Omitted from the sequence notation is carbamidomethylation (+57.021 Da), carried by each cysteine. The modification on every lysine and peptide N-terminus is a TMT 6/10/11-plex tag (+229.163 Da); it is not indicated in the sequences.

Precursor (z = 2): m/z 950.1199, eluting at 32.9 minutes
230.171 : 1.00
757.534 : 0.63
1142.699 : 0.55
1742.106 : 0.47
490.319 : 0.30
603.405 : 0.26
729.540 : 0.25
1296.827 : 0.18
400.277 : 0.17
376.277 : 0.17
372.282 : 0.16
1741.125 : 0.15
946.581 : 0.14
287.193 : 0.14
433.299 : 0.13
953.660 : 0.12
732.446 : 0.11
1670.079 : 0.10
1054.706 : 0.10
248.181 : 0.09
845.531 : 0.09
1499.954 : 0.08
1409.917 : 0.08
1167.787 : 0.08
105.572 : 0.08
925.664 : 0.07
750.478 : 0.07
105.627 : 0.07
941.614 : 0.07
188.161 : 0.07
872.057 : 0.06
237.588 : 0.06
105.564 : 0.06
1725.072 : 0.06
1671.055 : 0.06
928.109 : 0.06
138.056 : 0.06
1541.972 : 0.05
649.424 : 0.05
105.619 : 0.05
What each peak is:
* 376.277 = y1+
* 433.299 = y2+
* 490.319 = y3+
* 603.405 = y4+
* 732.446 = y5+
* 845.531 = y6+
* 946.581 = y7+
* 1142.699 = y9+
* 1499.954 = y10+
* 750.478 = y10++
* 287.193 = b1+
* 400.277 = b2+
* 757.534 = b3+
* 953.660 = b5+
* 1054.706 = b6+
* 1167.787 = b7+
* 1296.827 = b8+
* 1409.917 = b9+
* 372.282 = a2+
* 729.540 = a3+
* 925.664 = a5+
* 230.171 = cleaved tag
Candidates:
1. GIKPVTLELGGK (confident)
Mods: only the fixed ones | Precursor mass error: +4.2 ppm | Explained intensity: 74% | Bonds covered: 10 of 11 | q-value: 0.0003 | From protein: 4-trimethylaminobutyraldehyde dehydrogenase (ALDH9A1, P49189) | Protein's organism: Homo sapiens

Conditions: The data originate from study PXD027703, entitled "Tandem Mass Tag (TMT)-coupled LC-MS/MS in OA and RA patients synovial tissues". The sample analysed here came from Homo sapiens. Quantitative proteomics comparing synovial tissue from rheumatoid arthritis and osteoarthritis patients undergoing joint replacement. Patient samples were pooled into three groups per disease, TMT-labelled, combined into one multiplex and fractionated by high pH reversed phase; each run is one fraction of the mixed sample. Experimental condition: run type: fraction series; material: synovial tissue; mixed groups: rheumatoid arthritis pools and osteoarthritis pools; extract: high pH reversed-phase peptide fraction. enzyme=trypsin. Instrument and fragmentation method: Q Exactive, HCD.